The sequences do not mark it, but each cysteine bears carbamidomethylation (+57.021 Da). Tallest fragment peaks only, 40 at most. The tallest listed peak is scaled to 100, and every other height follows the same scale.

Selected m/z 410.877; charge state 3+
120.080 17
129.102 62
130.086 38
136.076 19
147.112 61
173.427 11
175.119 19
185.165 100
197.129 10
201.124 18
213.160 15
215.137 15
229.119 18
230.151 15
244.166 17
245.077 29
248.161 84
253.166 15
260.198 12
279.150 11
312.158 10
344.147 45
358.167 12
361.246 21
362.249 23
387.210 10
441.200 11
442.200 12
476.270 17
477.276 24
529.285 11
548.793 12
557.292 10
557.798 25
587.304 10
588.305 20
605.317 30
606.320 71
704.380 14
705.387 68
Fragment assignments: no ion series assigned
Best candidate: none found
Neutral mass: 1229.609 Da

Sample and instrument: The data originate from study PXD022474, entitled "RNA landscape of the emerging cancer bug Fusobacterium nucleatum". The sample analysed here came from Fusobacterium nucleatum subsp. nucleatum ATCC 23726. The protease here was trypsin. Data were collected with HCD fragmentation on Orbitrap Fusion.